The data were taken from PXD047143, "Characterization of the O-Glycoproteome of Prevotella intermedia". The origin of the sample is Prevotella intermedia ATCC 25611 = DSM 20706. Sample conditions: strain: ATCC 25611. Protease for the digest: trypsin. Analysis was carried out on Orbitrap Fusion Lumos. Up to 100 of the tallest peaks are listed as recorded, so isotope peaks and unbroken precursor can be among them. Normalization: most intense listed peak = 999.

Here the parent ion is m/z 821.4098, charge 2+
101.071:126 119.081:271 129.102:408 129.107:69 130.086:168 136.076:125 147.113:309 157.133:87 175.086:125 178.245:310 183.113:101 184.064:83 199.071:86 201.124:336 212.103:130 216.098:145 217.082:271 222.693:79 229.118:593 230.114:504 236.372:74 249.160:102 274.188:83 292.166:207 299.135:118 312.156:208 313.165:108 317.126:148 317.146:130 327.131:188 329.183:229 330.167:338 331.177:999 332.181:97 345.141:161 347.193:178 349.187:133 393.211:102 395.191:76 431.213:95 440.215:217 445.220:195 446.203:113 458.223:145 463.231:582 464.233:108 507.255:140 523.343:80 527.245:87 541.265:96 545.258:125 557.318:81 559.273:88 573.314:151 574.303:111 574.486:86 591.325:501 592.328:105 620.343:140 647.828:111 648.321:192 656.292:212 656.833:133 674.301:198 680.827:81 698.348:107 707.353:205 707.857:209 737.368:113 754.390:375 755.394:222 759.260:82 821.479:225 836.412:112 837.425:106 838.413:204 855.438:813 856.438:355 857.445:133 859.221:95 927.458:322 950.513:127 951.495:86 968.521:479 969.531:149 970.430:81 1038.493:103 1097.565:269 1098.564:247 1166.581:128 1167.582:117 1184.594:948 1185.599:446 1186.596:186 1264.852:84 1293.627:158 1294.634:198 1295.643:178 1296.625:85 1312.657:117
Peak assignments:
y1 +K: 147.113
y2 +W(ox): 349.187
y3 +N: 463.231
y4 +K: 591.325
y5 +Y: 754.390
y6 +T: 855.438
y7 +I: 968.521
y8 +E: 1097.565
y9 +S: 1184.594
y10 +Q: 1312.657
y10(2+): 656.833
y11(2+) +T: 707.353
b2 +LD: 229.118
b3 +T: 330.167
b4 +Q: 458.223
b5 +S: 545.258
b6 +E: 674.301
b11: 1293.627
y1-18: 129.102
y1-17: 130.086
y2-18: 331.177
y3-18: 445.220
y3-17: 446.203
y4-18: 573.314
y4-17: 574.303
y5-17: 737.368
y6-17: 838.413
y7-18: 950.513
y7-17: 951.495
y9-18: 1166.581
y10-18: 1294.634
y10-18(2+): 647.828
y10-17(2+): 648.321
y11-18(2+): 698.348
b3-18: 312.156
b4-18: 440.215
b5-18: 527.245
b6-18: 656.292
a2: 201.124
internal DT-18: 199.071
internal TQ-18: 212.103
internal QS: 216.098
internal DT: 217.082
internal TQ: 230.114
internal YK: 292.166
internal TQS-18: 299.135
internal NW(ox): 317.126
internal TQS: 317.146
internal DTQ-18: 327.131
internal DTQ: 345.141
internal TYK: 393.211
internal SEIT: 431.213
internal TYKN: 507.255
immonium Q: 101.071
immonium Y: 136.076
y2-18 M+1: 332.181
y3 M+1: 464.233
y4 M+1: 592.328
y11(2+) M+1: 707.857
y5 M+1: 755.394
y6 M+1: 856.438
y6 M+2: 857.445
y7 M+1: 969.531
y8 M+1: 1098.564
y9-18 M+1: 1167.582
y9 M+1: 1185.599
y9 M+2: 1186.596
y10-18 M+1: 1295.643
Putative peptide: LDTQSEITYKNW(ox)K
Confidence in the match: 0.90
Mods: oxidation on W12
Molecular formula: C73H112N18O25
Calculated monoisotopic mass: 1640.8046 Da
Precursor error: +0.3 ppm
Bonds covered: 11 of 12
Measured neutral mass: 1640.805 Da
Order not shown by the fragments: L1-D2